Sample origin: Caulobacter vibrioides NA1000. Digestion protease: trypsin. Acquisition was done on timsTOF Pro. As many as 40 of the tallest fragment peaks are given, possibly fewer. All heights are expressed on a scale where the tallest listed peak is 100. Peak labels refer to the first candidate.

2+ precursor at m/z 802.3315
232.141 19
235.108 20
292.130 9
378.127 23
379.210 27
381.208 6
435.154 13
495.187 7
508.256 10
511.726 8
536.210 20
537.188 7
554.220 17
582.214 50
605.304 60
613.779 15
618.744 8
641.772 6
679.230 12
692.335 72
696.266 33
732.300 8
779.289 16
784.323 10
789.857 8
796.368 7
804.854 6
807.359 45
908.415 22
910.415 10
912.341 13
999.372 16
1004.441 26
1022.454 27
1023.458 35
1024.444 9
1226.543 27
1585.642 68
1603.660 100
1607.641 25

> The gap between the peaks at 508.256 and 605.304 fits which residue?
The two peaks differ by 97.048; this matches proline (P), residue mass 97.053.

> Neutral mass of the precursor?
The m/z less the proton mass (1.00728), all multiplied by 2, is 1602.648 Da.

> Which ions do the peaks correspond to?
* 232.14 = y2
* 379.21 = y3
* 508.26 = y4
* 605.30 = y5
* 692.34 = y6
* 807.36 = y7
* 908.42 = y8
* 1022.45 = y9
* 511.73 = y9^2
* 1226.54 = y11
* 613.78 = y11^2
* 378.13 = b3
* 435.15 = b4
* 582.21 = b5
* 696.27 = b6
* 912.34 = b8
* 999.37 = b9
* 1004.44 = y9-H2O
* 679.23 = b6-NH3
* 779.29 = b7-H2O
* 235.11 = a2
* 1603.66 = p

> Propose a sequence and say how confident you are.
* DFDGFNTDSPEFGR, 99%